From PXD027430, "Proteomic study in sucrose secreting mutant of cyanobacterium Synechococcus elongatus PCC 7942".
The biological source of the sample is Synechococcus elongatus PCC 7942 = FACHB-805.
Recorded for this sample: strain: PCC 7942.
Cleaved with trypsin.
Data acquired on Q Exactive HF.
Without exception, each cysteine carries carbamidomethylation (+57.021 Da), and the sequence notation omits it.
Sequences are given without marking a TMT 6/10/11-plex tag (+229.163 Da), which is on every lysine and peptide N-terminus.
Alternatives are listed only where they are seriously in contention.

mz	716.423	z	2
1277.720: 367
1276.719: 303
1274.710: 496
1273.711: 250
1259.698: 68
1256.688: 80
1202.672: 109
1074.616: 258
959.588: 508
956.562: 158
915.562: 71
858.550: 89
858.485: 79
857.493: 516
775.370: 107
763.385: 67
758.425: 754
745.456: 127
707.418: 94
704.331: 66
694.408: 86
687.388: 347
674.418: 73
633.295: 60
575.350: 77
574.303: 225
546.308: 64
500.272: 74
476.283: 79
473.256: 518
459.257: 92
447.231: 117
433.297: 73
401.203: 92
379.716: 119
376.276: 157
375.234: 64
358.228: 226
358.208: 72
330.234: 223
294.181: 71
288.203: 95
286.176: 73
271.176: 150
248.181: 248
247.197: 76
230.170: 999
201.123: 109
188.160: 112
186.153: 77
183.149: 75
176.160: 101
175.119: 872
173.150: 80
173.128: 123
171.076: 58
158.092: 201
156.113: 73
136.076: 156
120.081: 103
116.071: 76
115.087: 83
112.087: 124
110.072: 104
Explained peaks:
m/z 112.087: immonium R-NH3
m/z 158.092: y1-NH3
m/z 173.128: internal VT-CO
m/z 175.119: y1
m/z 201.123: internal VT
m/z 230.170: tag ion
m/z 271.176: y2-NH3
m/z 286.176: internal TLA
m/z 288.203: y2
m/z 330.234: a1
m/z 358.208: y3-NH3
m/z 358.228: b1
m/z 375.234: y3
m/z 401.203: internal DTLA
m/z 459.257: y4-NH3
m/z 473.256: b2
m/z 476.283: y4
m/z 546.308: a3
m/z 574.303: b3
m/z 575.350: y5
m/z 674.418: y6
m/z 687.388: b4
m/z 707.418: parent-H2O^2+
m/z 745.456: y7
m/z 758.425: b5
m/z 857.493: b6
m/z 956.562: b7
m/z 959.588: y9
m/z 1074.616: y10
Leading candidate: QDTLAVVTSLR (almost certain, 99%)
Modifications: only the fixed ones; Formula: C59[13C]4H111N16[15N]O20; Calculated mass: 1430.8296 Da; Bonds covered: 10 of 10; Observed mass: 1430.831 Da; Residues whose order the peaks leave open: none